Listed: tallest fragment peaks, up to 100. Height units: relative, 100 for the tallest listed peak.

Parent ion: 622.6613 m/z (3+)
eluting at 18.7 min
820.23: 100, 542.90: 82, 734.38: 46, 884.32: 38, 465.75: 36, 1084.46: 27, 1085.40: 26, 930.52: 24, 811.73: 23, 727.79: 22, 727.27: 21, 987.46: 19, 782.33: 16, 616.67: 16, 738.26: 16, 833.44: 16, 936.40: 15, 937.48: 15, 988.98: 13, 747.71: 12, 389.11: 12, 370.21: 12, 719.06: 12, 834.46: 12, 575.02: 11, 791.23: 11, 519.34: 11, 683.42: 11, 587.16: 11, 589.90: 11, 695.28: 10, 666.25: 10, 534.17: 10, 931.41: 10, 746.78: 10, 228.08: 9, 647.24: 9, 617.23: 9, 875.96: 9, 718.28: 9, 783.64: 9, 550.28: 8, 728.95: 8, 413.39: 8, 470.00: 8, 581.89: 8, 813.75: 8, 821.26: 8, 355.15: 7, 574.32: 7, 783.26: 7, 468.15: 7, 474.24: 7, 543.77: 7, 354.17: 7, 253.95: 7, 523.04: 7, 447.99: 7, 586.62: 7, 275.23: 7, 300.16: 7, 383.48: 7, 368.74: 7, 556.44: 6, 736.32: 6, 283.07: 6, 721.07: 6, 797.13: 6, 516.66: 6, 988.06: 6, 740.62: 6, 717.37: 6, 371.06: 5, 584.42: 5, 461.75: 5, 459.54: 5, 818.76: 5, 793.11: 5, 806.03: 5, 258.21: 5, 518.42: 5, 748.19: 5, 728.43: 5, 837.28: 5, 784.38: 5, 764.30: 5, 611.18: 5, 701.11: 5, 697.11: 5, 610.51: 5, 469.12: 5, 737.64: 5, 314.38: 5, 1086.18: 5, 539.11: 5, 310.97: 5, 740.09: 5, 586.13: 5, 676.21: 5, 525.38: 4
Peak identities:
- 275.23: y2 +QK
- 389.11: y3 +N
- 647.24: y5 +EE
- 734.38: y6 +S
- 833.44: y7 +V
- 930.52: y8 +P
- 465.75: y8++
- 987.46: y9 +G
- 1084.46: y10 +P
- 542.90: y10++
- 727.79: y14++
- 791.23: y15++ +K
- 820.23: y16++ +G
- 884.32: y17++ +K
- 589.90: y17+++
- 228.08: b2 +VK
- 413.39: b4 +GK
- 695.28: b7 +PGQ
- 782.33: b8 +S
- 936.40: b10 +PG
- 550.28: b6-NH3
- 616.67: precursor-H2O+++
- 783.26: b8 isotope
- 931.41: y8 isotope
Possible sequences:
  VKGKPGQSPGPVSEENQK (confident)
Mods: none
Formula: C79H132N24O28
Calculated mass: 1864.9643 Da
Intensity explained: 48%
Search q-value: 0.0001
Observed mass: 1864.962 Da
Residues whose order the peaks leave open: P5-Q7, Q17-K18

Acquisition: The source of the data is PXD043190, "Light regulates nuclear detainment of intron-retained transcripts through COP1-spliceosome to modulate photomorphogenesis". organism=Arabidopsis thaliana. The digesting enzyme was trypsin. Data were collected with HCD fragmentation on Orbitrap Fusion. Low-resolution MS/MS; allow 0.5 m/z on fragment masses.